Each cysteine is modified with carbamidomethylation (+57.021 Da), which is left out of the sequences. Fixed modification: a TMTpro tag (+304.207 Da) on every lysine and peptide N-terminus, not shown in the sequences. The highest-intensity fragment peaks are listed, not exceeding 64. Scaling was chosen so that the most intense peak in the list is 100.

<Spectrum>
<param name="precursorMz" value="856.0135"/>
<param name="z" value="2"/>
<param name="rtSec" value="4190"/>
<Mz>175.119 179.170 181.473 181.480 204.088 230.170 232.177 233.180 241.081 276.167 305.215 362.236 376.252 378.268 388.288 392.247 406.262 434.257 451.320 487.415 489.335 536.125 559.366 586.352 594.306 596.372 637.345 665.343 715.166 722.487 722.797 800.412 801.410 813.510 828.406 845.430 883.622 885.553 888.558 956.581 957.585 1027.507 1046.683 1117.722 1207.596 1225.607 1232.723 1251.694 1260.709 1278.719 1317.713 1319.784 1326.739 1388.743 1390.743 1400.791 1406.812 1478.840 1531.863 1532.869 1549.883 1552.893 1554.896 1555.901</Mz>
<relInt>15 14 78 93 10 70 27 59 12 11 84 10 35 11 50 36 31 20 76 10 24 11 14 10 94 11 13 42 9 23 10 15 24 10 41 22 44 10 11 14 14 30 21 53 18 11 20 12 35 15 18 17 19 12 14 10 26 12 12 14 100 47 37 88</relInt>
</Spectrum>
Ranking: {"SSDAYKK": "fairly confident, 95%"}
Mods: only the fixed ones
Molecular formula: C58[13C]21H130N12[15N]6O22
Monoisotopic mass: 1710.0134 Da
Precursor error: -0.5 ppm
Bond coverage: 5 of 6
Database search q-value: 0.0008
Protein: Synaptosomal-associated protein 25 (SNAP25, P60880)
Species: Homo sapiens
Neutral mass: 1710.012 Da
Order not shown by the fragments: S2-D3
Fragment ions: whole tag = 305.215, b1 = 392.247, y1 = 451.320, y4^2 = 559.366, b3 = 594.306, a4 = 637.345, b4 = 665.343, a5 = 800.412, b5 = 828.406, y2 = 883.622, y3 = 1046.683, y4 = 1117.722, b6 = 1260.709, y6 = 1319.784

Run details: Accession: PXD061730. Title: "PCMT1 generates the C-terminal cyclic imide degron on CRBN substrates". Species listed for the study: Homo sapiens and Mus musculus. Sample conditions: run type: fraction series; material: hippocampus; tmt channels: wild type and Crbn knockout mice (4 each); fraction: 14. The digesting enzyme was trypsin. MS instrument: Orbitrap Eclipse | fragmentation: HCD.